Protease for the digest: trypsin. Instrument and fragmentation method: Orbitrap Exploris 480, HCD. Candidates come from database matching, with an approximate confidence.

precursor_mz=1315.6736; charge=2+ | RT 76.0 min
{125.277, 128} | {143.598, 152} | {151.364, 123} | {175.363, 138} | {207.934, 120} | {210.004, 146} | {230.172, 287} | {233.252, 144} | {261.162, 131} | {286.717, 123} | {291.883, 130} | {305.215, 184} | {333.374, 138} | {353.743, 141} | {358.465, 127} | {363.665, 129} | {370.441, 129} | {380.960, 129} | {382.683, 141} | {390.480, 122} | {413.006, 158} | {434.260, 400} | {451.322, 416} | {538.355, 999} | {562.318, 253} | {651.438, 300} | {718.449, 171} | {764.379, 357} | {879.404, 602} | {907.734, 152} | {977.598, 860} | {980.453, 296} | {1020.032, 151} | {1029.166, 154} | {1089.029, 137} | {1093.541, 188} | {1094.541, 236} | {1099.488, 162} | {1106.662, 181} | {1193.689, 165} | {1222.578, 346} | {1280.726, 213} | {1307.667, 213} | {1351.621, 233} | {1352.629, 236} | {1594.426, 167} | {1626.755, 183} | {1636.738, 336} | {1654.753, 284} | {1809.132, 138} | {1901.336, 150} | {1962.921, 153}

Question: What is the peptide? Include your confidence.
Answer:
#1 (+304.21)-EQSDDTLEESSQPTQISK(+304.21) (prob. 0.99)

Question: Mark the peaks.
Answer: 305.215 (whole tag), 434.260 (b1), 451.322 (y1), 538.355 (y2), 562.318 (b2), 651.438 (y3), 764.379 (b4), 879.404 (b5), 977.598 (y6), 980.453 (b6), 1093.541 (b7), 1094.541 (b7 13C), 1222.578 (b8), 1351.621 (b9), 1352.629 (b9 13C)

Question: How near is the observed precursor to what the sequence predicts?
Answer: The deviation from the calculated m/z of 1315.6681 is +4.2 ppm.

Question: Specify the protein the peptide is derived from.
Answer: SPARC-like protein 1 (Sparcl1, P70663), residues 238 to 255.

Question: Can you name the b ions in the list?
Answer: b1, b2, b4, b5, b6, b7, b8 and b9.

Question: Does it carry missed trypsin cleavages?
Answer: No, none.